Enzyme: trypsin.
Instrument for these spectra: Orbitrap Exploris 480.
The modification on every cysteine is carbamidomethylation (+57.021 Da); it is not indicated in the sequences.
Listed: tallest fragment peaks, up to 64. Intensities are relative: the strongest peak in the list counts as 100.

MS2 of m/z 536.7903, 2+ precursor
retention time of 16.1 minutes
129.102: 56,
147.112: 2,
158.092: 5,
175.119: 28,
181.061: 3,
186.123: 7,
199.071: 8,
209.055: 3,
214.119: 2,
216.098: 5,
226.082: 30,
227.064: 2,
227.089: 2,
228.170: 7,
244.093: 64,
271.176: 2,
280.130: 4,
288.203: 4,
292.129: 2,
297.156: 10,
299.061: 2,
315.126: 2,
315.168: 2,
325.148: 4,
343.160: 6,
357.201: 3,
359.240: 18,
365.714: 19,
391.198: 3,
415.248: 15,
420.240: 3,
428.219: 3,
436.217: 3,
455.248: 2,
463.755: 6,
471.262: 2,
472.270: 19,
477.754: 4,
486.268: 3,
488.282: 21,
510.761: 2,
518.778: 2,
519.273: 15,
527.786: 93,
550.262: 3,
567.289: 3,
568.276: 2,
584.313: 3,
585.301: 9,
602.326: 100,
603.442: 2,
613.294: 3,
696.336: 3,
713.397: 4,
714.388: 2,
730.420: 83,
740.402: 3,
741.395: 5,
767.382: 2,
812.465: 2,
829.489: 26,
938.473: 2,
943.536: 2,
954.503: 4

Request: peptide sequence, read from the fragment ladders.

With m/z 536.7903 and charge 2+, the precursor has a neutral mass of 1071.566 Da.

y series, C-terminal end first, starting from the mass of water plus a proton (19.018):
y1 175.119: +156.101 = R
y2 288.203: +113.084 = L/I
y3 359.240: +71.037 = A
y4 488.282: +129.042 = E
y5 602.326: +114.044 = N
y6 730.420: +128.094 = K
y7 829.489: +99.069 = V
y8 943.536: +114.047 = N
What is left from the last y ion to MH+: 129.04 = E

b series from the N-terminal end, starting value H+ (1.007):
b2 244.093: +243.086 = a gap that fits D + Q, or E + N, or G + W (order open)
b3 343.160: +99.067 = V
b5 585.301: +242.141 = a gap that fits E + L/I, or K + N (order open)

Calculated mass 1071.567 Da; matched peptide ENVKNEALR. The ladders do not distinguish L from I.

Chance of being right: 0.99
Assigned peaks:
602.326 y5
527.786 precursor-H2O(2+)
730.420 y6
244.093 b2
226.082 b2-H2O
175.119 y1
829.489 y7
488.282 y4
472.270 y8(2+)
365.714 y6(2+)
359.240 y3
415.248 y7(2+)
585.301 b5
186.123 internal-NV-CO
228.170 internal-VK
463.755 y8-NH3(2+)
343.160 b3
216.098 a2
158.092 y1-NH3
325.148 b3-H2O
288.203 y2
713.397 y6-NH3
357.201 y6-NH3(2+)
696.336 b6-H2O
567.289 b5-H2O
584.313 y5-H2O
315.168 a3
271.176 y2-NH3
227.064 b2-NH3
568.276 b5-NH3
214.119 internal-NV
812.465 y7-NH3
943.536 y8